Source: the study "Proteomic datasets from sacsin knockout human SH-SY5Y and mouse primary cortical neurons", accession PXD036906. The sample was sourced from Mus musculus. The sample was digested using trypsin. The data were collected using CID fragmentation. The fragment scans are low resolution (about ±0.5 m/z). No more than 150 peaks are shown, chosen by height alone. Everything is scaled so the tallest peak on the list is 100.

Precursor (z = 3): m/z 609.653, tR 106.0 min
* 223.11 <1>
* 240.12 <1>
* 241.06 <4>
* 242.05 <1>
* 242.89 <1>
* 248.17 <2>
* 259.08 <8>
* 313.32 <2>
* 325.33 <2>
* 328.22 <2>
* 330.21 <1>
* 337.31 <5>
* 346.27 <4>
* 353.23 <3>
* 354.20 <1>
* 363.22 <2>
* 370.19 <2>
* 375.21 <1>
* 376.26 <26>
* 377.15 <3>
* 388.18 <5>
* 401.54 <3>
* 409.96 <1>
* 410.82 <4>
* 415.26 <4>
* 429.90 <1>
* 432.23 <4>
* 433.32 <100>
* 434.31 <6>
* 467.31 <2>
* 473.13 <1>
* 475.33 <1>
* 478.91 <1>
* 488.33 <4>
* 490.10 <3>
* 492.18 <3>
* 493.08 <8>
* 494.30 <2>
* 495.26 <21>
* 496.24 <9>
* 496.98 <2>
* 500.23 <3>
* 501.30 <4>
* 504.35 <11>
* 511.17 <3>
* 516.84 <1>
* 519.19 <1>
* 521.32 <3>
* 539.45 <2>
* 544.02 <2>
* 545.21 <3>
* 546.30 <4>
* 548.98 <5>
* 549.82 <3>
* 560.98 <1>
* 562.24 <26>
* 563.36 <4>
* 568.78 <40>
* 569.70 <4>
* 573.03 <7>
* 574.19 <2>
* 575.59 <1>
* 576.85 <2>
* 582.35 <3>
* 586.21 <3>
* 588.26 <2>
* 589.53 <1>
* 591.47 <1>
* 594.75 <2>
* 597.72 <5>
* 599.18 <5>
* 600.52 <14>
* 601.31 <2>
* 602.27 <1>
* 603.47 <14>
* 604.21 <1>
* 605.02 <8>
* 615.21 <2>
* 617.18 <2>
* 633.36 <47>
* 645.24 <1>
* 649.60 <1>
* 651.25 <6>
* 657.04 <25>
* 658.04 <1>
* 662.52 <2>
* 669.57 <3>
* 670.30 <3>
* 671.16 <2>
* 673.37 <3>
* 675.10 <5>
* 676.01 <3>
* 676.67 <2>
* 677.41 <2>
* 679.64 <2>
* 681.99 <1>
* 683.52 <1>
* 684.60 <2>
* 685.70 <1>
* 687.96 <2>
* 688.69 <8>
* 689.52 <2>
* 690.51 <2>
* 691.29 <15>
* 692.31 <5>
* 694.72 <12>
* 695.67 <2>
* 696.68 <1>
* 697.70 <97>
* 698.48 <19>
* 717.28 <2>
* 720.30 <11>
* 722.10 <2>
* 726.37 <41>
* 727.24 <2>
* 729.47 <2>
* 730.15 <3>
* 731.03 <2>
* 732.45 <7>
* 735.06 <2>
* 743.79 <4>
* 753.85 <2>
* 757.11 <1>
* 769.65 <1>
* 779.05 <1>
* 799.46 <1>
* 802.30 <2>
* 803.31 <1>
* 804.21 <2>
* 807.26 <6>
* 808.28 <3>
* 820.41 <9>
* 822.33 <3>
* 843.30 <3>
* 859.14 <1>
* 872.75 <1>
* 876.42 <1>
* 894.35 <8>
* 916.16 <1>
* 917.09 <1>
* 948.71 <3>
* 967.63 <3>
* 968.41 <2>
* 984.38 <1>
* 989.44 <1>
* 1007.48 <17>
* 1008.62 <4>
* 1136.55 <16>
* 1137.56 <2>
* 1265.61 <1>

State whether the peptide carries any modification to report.
Yes. Reportable: a TMT 6/10/11-plex tag on the N-terminus and a TMT 6/10/11-plex tag on K12.

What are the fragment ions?
y1 376.26 | y2 433.32 | y3 562.24 | y4 691.29 | y5 820.41 | y6^2 467.31 | b4 720.30 | b6 894.35 | b7 1007.48 | b7^2 504.35 | b8 1136.55 | b8^2 568.78 | b9^2 633.36 | b10^2 697.70 | b11^2 726.37 | y2-H2O 415.26 | y4-H2O 673.37 | b7-H2O^2 495.26 | a2 432.23 | y1 13C 377.15 | y2 13C 434.31 | y3 13C 563.36 | b7 13C 1008.62 | b8 13C 1137.56

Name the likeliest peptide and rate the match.
#1 [TMT6plex]-DDIFSSLEEEGK[TMT6plex] [very strong]